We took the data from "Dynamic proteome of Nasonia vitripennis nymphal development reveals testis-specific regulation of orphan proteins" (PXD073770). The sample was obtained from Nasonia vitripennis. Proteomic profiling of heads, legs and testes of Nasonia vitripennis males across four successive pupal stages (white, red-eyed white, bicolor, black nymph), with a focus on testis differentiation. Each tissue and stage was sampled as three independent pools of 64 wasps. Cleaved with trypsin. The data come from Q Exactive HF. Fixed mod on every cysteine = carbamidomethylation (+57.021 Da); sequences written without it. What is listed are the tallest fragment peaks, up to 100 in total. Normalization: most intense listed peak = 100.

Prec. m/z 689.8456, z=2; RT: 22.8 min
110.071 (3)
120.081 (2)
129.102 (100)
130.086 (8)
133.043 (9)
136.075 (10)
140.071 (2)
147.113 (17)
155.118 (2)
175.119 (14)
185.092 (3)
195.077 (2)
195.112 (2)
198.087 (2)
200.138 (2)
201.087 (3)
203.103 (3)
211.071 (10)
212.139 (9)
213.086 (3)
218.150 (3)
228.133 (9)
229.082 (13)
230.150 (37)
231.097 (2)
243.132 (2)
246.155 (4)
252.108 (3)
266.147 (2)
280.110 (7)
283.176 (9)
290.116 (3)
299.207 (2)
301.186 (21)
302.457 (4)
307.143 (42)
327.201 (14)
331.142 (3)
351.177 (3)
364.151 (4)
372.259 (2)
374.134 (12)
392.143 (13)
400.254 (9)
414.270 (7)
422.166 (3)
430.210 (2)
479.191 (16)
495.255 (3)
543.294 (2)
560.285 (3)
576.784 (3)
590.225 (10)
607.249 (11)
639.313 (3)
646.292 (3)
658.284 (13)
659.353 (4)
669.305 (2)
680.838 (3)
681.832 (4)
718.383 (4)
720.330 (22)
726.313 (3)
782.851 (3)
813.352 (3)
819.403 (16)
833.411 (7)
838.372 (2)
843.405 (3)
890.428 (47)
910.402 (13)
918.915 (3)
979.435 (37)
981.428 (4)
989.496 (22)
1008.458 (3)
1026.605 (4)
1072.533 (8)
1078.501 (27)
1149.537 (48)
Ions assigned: 147.113 y1 +K; 307.143 y2 +C; 422.166 y3 +D; 479.191 y4 +G; 607.249 y5 +Q; 720.330 y6 +L; 819.403 y7 +V; 979.435 y8 +C; 1078.501 y9 +V; 1149.537 y10 +A; 639.313 y11 2+ +K; 230.150 b2 +TK; 301.186 b3 +A; 400.254 b4 +V; 560.285 b5 +C; 659.353 b6 +V; 1072.533 b10; 129.102 y1-H2O; 130.086 y1-NH3; 290.116 y2-NH3; 590.225 y5-NH3; 212.139 b2-H2O; 283.176 b3-H2O; 372.259 a4; 680.838 p-H2O 2+; 200.138 internal KA; 299.207 internal KAV; 331.142 internal AVC; 430.210 internal AVCV; 133.043 imm C(cam)
Rank 1: TKAVCVLQGDCK, 99%
Share of listed intensity explained: 61%
Cleavages seen: 11 of 11
Protein: Superoxide dismutase [Cu-Zn] (100116946, A0A7M7GD77)
Taxon: Nasonia vitripennis